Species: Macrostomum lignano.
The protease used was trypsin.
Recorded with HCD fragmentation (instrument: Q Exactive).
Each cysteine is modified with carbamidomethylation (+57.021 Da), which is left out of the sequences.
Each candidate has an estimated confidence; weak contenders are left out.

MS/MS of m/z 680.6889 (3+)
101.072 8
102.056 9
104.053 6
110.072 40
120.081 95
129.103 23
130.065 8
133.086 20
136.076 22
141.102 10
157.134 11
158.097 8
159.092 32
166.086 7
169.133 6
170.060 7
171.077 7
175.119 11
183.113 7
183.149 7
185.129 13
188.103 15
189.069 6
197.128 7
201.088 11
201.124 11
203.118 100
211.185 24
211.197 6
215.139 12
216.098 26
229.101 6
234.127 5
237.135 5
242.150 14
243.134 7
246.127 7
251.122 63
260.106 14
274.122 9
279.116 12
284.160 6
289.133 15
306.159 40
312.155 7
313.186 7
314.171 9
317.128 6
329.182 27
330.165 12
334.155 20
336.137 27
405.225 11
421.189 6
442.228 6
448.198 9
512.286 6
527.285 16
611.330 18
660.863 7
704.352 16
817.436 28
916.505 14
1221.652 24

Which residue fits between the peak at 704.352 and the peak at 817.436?
With a residue mass of 113.084, leucine or isoleucine (L/I) matches the gap of 113.084.

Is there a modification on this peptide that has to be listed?
None to report.

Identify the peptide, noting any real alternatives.
1) FMGALAEVPAHVLGAQCIR (firm, 99%)

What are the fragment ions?
  175.119 y1
  704.352 y6
  817.436 y7
  916.505 y8
  527.285 y9^2
  1221.652 y11
  611.330 y11^2
  660.863 y12^2
  279.116 b2
  336.137 b3
  251.122 a2
  242.150 internal-GAL
  260.106 internal-MGA
  313.186 internal-GALA
  314.171 internal-LAE
  405.225 internal-VPAH
  101.072 imm Q
  102.056 imm E
  104.053 imm M
  110.072 imm H
  120.081 imm F

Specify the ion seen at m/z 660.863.
m/z 660.863 is identified as y12^2, representing the last 12 residues (VPAHVLGAQCIR), charge 2+.

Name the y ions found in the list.
y1, y6, y7, y8, y9, y11 and y12.

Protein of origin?
Acetyl-CoA acetyltransferase (BOX15_Mlig033308g1, A0A267H8V0), residues 38 to 56 (shared; other genes: 2).

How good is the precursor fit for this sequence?
The calculated m/z equals 680.6888; accordingly, the error equals +0.2 ppm.